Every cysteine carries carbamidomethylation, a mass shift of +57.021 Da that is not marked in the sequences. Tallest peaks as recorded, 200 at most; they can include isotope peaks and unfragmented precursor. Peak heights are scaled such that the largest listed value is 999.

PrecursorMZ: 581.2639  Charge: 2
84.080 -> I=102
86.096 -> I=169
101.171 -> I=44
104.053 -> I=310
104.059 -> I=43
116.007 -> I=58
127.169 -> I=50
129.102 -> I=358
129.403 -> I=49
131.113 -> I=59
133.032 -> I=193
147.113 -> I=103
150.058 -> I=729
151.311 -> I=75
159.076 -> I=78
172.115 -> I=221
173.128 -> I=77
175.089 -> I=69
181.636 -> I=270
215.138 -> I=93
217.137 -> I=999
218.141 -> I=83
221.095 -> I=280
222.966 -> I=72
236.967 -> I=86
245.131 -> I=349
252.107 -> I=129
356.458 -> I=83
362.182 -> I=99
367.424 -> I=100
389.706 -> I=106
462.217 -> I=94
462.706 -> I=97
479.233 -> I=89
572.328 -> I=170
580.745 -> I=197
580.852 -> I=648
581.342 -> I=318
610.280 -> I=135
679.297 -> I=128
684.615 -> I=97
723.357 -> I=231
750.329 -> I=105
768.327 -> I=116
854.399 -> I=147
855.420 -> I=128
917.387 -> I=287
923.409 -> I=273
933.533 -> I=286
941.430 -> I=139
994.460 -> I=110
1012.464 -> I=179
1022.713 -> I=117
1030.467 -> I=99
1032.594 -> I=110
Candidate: MIINHNMSAM, very high
PTMs: none
Monoisotopic mass: 1160.5141 Da
Cleavages seen: 6 of 9
Observed mass: 1160.513 Da
Stretches of unproven order: I3-N6
Marked peaks: 86.096 = Imm-L/I, 104.053 = Imm-M, 150.058 = y1, 159.076 = int. SA, 217.137 = a2, 218.141 = a2 iso1, 221.095 = y2, 245.131 = b2, 252.107 = int. NH, 362.182 = b6++, 462.217 = b8-H2O++, 462.706 = b8-NH3++, 479.233 = int. INHN, 723.357 = b6, 854.399 = b7, 917.387 = y8, 923.409 = b8-H2O, 941.430 = b8, 994.460 = b9-H2O, 1012.464 = b9, 1030.467 = y9

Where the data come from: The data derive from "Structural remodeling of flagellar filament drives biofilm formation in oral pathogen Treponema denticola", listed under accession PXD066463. Species sampled: Treponema denticola ATCC 35405. Enzymatic digestion was performed using trypsin. Spectra were acquired on LTQ Orbitrap. Note that fragments of known charge are reported as if singly charged.